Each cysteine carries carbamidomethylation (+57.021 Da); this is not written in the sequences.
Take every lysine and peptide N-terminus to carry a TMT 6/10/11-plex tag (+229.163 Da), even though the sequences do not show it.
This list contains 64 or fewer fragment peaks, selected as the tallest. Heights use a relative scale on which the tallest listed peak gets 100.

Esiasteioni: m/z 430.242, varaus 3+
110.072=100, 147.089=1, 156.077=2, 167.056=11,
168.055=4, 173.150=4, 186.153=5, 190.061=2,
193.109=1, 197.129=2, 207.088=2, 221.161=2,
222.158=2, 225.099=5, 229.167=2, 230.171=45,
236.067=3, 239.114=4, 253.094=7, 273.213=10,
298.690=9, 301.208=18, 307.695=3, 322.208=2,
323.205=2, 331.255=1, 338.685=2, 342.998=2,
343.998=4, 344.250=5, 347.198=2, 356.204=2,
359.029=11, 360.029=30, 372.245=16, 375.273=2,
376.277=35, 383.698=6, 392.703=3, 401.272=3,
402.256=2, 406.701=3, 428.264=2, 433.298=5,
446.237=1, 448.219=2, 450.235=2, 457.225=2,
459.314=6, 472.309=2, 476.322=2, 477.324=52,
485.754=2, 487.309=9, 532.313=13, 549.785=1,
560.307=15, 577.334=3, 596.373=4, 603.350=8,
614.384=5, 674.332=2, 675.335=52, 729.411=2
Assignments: 376.28 is y1+ +K; 477.32 is y2+ +T; 614.38 is y3+ +H; 307.70 is y3++; 729.41 is y4+ +N(deam); 301.21 is b1+ +A; 372.25 is b2+ +A; 560.31 is b4+ +GM; 675.34 is b5+ +N(deam); 406.70 is b6++ +H; 457.23 is b7++ +T; 459.31 is y2-H2O+; 596.37 is y3-H2O+; 298.69 is y3-H2O++; 356.20 is y4-H2O++; 450.24 is y6-H2O++; 485.75 is y7-H2O++; 448.22 is b7-H2O++; 273.21 is a1+; 344.25 is a2+; 401.27 is a3+; 532.31 is a4+; 225.10 is int(N(deam)H-CO); 239.11 is int(HT); 253.09 is int(N(deam)H); 110.07 is Imm-H; 230.17 is intact tag
Best hit: AAGMN(deam)HTK
Conf.: 99%
Mods: deamidation on N5 | Elemental formula: C49[13C]8H95N13[15N]2O16S | Calculated mass: 1287.7011 Da | Bonds covered: 6 of 7 | Taxon: Mus musculus | Measured neutral mass: 1287.704 Da

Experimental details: The sample derives from Mus musculus. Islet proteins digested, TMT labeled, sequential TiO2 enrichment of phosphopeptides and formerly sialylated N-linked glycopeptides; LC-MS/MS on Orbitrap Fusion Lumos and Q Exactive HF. Experimental condition: strain: C57BL/6J; material: pancreatic islets.